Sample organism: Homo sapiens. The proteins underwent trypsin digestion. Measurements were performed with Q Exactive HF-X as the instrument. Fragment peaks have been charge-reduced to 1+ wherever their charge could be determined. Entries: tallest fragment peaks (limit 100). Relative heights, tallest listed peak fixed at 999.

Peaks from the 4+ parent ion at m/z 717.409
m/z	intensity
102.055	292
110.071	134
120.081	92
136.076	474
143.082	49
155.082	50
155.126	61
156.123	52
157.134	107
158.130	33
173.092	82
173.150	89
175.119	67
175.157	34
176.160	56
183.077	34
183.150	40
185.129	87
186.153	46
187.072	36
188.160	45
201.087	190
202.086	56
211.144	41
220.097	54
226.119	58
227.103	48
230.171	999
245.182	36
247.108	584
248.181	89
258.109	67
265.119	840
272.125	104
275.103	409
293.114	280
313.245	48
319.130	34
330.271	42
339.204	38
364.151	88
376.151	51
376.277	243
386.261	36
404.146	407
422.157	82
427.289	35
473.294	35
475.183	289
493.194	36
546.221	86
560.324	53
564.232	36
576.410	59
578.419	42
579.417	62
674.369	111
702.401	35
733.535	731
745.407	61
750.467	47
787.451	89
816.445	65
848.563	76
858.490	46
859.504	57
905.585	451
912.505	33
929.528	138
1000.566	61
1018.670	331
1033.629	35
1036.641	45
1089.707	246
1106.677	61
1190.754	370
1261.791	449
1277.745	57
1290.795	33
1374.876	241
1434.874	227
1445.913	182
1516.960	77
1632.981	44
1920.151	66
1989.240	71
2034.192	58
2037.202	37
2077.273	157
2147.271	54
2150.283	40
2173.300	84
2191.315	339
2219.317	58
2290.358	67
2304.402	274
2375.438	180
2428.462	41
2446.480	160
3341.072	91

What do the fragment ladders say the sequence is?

A precursor at m/z 717.409 with charge 4+ means a neutral mass of 2865.607 Da.

y ladder, read from the C-terminal end, beginning with water plus a proton (19.018):
y1 376.277: +357.259 = K(+229.16)
y2 733.535: +357.258 = K(+229.16)
y3 848.563: +115.028 = D
y4 905.585: +57.022 = G
y5 1018.670: +113.085 = L/I
y6 1089.707: +71.037 = A
y7 1190.754: +101.047 = T
y8 1261.791: +71.037 = A
y9 1374.876: +113.085 = L/I
y10 1445.913: +71.037 = A
y11 1516.960: +71.047 = A
y13 1989.240: +472.280 = possibly D + K(+229.16)
What remains between the final y ion and the whole peptide (MH+)? 877.37 = an unresolved gap

Start at 1.007 (a proton) and follow the b series from the N-terminus:
b2 293.114: +292.107 = possibly E + Y
b3 422.157: +129.043 = E
b4 493.194: +71.037 = A
b5 564.232: +71.038 = A

b 564.232 plus y 1989.240 differs from the neutral mass plus two protons by 314.15 = possibly Q + W

From these steps alone: {292.107}EAA{314.15}{472.280}AALATALGDK[+229.1629]K[+229.1629]. Read L as L or I.

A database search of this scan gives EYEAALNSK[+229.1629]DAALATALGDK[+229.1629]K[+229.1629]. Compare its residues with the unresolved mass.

EY accounts for the 292.107 gap (calc. 292.106).
LNS accounts for the 314.15 gap (calc. 314.159).
K[+229.1629]D accounts for the 472.280 gap (calc. 472.285).
Peptide mass: 2865.606 Da (calculated).

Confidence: 99%
Assignments: 102.055: a(1), 136.076: Imm-Y, 143.082: AA internal, 155.082: AT-H2O internal, 157.134: AL-CO internal, 173.092: AT internal, 183.077: EA-H2O internal, 185.129: AL internal, 187.072: DA internal, 201.087: EA internal, 230.171: intact tag, 245.182: y(2)+++, 258.109: DAA internal, 265.119: a(2), 272.125: EAA internal, 275.103: b(2)-H2O, 293.114: b(2), 364.151: YEA internal, 376.277: y(1), 404.146: b(3)-H2O, 422.157: b(3), 473.294: K[+229.1629]D internal, 475.183: b(4)-H2O, 493.194: b(4), 546.221: b(5)-H2O, 560.324: SK[+229.1629]D internal, 564.232: b(5), 674.369: NSK[+229.1629]D internal, 733.535: y(2), 750.467: y(11)-NH3++, 848.563: y(3), 905.585: y(4), 1018.670: y(5), 1089.707: y(6), 1190.754: y(7), 1261.791: y(8), 1374.876: y(9), 1445.913: y(10), 1516.960: y(11), 1989.240: y(13), 2173.300: y(15)-NH3, 2428.462: y(18)-NH3